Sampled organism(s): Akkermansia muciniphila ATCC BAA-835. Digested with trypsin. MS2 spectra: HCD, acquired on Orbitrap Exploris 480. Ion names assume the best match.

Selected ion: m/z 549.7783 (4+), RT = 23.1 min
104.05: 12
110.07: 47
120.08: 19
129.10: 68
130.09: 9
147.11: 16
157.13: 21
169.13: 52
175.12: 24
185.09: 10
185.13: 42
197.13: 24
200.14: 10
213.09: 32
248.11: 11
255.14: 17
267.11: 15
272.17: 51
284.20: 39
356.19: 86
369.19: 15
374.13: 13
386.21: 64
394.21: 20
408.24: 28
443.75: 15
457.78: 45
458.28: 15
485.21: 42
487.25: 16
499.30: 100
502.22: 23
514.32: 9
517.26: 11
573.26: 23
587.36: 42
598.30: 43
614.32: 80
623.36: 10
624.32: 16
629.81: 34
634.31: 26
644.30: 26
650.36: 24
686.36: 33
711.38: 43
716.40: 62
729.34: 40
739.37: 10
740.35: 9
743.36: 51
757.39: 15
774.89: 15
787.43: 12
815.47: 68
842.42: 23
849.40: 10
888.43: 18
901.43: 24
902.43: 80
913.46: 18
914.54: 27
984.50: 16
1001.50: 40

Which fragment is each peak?
175.12 (y1+ +R); 272.17 (y2+ +P); 386.21 (y3+ +N); 499.30 (y4+ +L); 614.32 (y5+ +D); 711.38 (y6+ +P); 356.19 (y6++); 485.21 (b4+); 598.30 (b5+ +I); 729.34 (b6+ +M); 842.42 (b7+ +L); 913.46 (b8+ +A); 984.50 (b9+ +A); 743.36 (b15++); 849.40 (b17++ +PD); 255.14 (y2-NH3+); 369.19 (y3-NH3+); 157.13 (internal LA-CO); 185.09 (internal DP-CO); 185.13 (internal LA); 200.14 (internal AK); 213.09 (internal DP); 267.11 (internal HE); 104.05 (imm(M)); 110.07 (imm(H)); 120.08 (imm(F))

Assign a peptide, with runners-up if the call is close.
FAHEIMLAAKSGGGDPDLNPR
Probability correct: 99%
Close rivals: n/a

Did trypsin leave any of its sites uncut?
The sequence shows 1: after K10.

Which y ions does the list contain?
y1, y2, y3, y4, y5 and y6.

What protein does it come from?
Probable transcriptional regulatory protein Amuc_0709 (Amuc_0709, B2UQ11), residues 28 to 48.

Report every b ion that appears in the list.
b4, b5, b6, b7, b8, b9, b15 and b17.